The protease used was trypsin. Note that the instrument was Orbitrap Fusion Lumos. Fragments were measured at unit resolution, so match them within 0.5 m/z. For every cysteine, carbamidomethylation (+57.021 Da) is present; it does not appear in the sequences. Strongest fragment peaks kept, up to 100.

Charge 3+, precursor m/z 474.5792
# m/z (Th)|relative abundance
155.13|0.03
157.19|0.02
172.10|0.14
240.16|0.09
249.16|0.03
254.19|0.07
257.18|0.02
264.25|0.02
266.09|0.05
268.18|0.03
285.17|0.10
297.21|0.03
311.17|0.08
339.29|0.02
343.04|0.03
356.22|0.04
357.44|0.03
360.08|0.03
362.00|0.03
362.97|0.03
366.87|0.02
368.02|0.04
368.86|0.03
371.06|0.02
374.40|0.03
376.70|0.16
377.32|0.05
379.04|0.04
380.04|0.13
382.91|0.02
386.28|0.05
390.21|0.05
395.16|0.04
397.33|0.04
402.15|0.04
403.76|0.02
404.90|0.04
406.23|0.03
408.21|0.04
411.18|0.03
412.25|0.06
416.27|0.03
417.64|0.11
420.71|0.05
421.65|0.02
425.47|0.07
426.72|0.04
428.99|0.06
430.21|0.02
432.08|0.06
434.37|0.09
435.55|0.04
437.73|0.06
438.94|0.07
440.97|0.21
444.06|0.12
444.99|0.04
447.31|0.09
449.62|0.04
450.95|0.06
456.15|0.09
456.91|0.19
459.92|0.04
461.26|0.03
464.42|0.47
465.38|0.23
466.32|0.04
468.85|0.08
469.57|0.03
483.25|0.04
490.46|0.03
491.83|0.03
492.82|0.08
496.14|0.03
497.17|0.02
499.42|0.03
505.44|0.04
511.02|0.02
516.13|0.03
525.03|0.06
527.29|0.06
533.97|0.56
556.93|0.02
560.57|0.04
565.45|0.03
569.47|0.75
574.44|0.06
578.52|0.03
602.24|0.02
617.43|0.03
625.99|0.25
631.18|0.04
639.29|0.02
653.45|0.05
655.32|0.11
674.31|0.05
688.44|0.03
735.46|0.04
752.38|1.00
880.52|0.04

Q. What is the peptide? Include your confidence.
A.
- GNLAGEKPGAHQSR 99%

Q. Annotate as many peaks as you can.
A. 390.21 = y3 | 527.29 = y4 | 655.32 = y6 | 752.38 = y7 | 376.70 = y7²⁺ | 880.52 = y8 | 440.97 = y8²⁺ | 533.97 = y10²⁺ | 569.47 = y11²⁺ | 380.04 = y11³⁺ | 625.99 = y12²⁺ | 417.64 = y12³⁺ | 172.10 = b2 | 285.17 = b3 | 356.22 = b4 | 468.85 = p-H2O³⁺

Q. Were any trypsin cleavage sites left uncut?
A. No missed sites.

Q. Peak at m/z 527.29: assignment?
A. The peak at m/z 527.29 is y4: the last 4 residues (HQSR), charge 1+.